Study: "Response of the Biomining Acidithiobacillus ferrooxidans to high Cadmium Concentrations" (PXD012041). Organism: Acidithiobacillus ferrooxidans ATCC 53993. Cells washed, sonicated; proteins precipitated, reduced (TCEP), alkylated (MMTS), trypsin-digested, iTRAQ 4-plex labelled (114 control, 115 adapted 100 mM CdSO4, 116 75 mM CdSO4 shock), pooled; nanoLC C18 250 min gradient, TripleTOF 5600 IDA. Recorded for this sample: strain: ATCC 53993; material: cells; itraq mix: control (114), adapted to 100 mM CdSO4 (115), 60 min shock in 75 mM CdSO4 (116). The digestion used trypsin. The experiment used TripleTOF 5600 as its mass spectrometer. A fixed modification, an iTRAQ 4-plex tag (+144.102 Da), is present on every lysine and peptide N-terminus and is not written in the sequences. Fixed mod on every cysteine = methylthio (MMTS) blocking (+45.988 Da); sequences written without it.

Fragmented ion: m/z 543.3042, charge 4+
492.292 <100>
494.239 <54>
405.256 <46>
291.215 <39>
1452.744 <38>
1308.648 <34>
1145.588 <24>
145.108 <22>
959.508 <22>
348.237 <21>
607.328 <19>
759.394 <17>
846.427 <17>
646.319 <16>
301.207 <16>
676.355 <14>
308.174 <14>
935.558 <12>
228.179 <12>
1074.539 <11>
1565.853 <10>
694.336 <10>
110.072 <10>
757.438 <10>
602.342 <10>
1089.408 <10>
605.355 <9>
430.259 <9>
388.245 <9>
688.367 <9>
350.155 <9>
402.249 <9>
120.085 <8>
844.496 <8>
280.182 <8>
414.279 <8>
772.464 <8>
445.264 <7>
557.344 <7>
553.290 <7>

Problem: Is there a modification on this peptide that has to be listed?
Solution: Modifications to report: none.

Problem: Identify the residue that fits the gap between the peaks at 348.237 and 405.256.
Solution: A gap of 57.019 fits glycine (G), residue mass 57.021.

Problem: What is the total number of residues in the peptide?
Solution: A total of 16 residues.

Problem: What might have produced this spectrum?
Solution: YADLSLKEEDLISGGK 0.99

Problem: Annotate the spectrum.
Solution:
  291.215 y1
  348.237 y2
  405.256 y3
  492.292 y4
  308.174 b1
  494.239 b3
  607.328 b4
  1452.744 b10
  1565.853 b11
  1074.539 y9-NH3
  676.355 b5-H2O
  280.182 a1
  402.249 internal KE
  646.319 internal KEED